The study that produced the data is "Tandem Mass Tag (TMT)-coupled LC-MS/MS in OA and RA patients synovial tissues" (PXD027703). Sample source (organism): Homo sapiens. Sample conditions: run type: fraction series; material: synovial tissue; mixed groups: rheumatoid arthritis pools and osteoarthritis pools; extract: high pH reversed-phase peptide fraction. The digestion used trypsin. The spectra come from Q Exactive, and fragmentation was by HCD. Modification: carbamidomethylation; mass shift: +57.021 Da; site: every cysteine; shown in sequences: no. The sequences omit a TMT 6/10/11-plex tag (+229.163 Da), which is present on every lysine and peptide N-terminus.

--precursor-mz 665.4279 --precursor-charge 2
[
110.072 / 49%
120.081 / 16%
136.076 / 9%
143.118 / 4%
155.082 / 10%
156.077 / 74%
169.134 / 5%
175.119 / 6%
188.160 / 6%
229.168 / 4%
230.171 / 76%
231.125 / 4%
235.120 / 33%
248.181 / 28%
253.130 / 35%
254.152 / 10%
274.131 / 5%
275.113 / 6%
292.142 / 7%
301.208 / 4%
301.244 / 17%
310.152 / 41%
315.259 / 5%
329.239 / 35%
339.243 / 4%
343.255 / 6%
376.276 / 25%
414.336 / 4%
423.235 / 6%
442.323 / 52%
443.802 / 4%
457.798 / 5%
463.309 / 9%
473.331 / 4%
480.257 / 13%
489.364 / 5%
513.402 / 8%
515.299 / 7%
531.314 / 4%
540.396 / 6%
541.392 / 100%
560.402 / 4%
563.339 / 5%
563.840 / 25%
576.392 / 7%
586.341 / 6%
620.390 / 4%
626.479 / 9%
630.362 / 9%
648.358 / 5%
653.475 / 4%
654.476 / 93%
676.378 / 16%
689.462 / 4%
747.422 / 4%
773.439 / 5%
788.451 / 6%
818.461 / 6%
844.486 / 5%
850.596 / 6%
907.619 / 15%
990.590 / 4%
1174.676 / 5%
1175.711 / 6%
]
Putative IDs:
#1 VIVIPVGIGPH (0.99)
Mods: only the fixed ones
Calculated monoisotopic mass: 1328.8383 Da
Bonds covered: 9 of 10
Protein's organism: Homo sapiens
Observed mass: 1328.841 Da
Ions assigned:
[
110.072 / 49% "Imm-H"
120.081 / 16% "?"
136.076 / 9% "?"
143.118 / 4% "?"
155.082 / 10% "int GP"
156.077 / 74% "y(1)"
169.134 / 5% "?"
175.119 / 6% "?"
188.160 / 6% "?"
229.168 / 4% "?"
230.171 / 76% "cleaved tag"
231.125 / 4% "?"
235.120 / 33% "y(2)-H2O"
248.181 / 28% "?"
253.130 / 35% "y(2)"
254.152 / 10% "int PVG"
274.131 / 5% "?"
275.113 / 6% "?"
292.142 / 7% "y(3)-H2O"
301.208 / 4% "?"
301.244 / 17% "a(1)"
310.152 / 41% "y(3)"
315.259 / 5% "?"
329.239 / 35% "b(1)"
339.243 / 4% "?"
343.255 / 6% "?"
376.276 / 25% "?"
414.336 / 4% "?"
423.235 / 6% "y(4)"
442.323 / 52% "b(2)"
443.802 / 4% "?"
457.798 / 5% "?"
463.309 / 9% "?"
473.331 / 4% "?"
480.257 / 13% "y(5)"
489.364 / 5% "?"
513.402 / 8% "a(3)"
515.299 / 7% "?"
531.314 / 4% "?"
540.396 / 6% "?"
541.392 / 100% "b(3)"
560.402 / 4% "?"
563.339 / 5% "?"
563.840 / 25% "?"
576.392 / 7% "?"
586.341 / 6% "?"
620.390 / 4% "?"
626.479 / 9% "a(4)"
630.362 / 9% "?"
648.358 / 5% "?"
653.475 / 4% "?"
654.476 / 93% "b(4)"
676.378 / 16% "y(7)"
689.462 / 4% "?"
747.422 / 4% "?"
773.439 / 5% "?"
788.451 / 6% "?"
818.461 / 6% "?"
844.486 / 5% "?"
850.596 / 6% "b(6)"
907.619 / 15% "b(7)"
990.590 / 4% "?"
1174.676 / 5% "?"
1175.711 / 6% "?"
]